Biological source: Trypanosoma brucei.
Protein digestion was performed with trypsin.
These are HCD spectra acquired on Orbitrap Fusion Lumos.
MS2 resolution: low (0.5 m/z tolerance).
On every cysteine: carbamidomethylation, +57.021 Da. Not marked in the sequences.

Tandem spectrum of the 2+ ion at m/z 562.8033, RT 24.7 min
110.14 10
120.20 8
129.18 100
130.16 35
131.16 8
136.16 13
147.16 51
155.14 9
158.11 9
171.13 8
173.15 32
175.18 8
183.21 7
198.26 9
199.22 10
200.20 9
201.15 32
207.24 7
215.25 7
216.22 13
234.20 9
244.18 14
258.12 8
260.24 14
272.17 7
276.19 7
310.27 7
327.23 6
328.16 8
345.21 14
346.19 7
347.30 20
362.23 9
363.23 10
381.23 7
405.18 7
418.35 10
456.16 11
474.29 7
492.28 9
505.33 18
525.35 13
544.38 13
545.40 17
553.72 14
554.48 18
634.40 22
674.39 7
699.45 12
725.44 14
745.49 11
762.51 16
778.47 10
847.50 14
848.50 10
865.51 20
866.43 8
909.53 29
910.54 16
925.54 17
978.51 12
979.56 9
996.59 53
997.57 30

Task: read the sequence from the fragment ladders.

The precursor, m/z 562.8033 with charge state 2+, has neutral mass 1123.592 Da.

y series | from C-terminus | start H2O + H+ (19.018):
y1 147.16: +128.14 = K/Q
y2 260.24: +113.08 = L/I
y3 347.30: +87.06 = S
y4 418.35: +71.05 = A
y5 505.33: +86.98 = S
y6 634.40: +129.07 = E
y7 762.51: +128.11 = K/Q
y8 909.53: +147.02 = F
y9 996.59: +87.06 = S
Delta (MH+ - last y): 128.01 = K/Q

Take a proton (1.007) as the start and read the b series from the N-terminus:
b2 216.22: +215.21 = a mass that would fit K/Q + S, or N + T
b3 363.23: +147.01 = F
b ion 778.47: +415.24 = a gap (residues unknown)
b ion 865.51: +87.04 = S
b ion 978.51: +113.00 = L/I
MH+ minus water minus the last b ion: 128.08 = K/Q

With a calculated mass of 1123.587 Da, KSFQESASIK is the matched peptide. The mass differences alone cannot distinguish L from I or K from Q.

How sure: secure
Assignments:
y1-H2O 129.18
y9 996.59
y1 147.16
y9+i 997.57
y8 909.53
y6 634.40
b8 865.51
y3 347.30
y5 505.33
y8+i 910.54
y7 762.51
b8-H2O 847.50
b3-H2O 345.21
y2 260.24
p-H2O^2 553.72
b2 216.22
b9 978.51
y4 418.35
b8-H2O+i 848.50
b3 363.23
b7 778.47
b2-NH3 199.22
b2-H2O 198.26
immonium F 120.20
b8+i 866.43
b4-NH3 474.29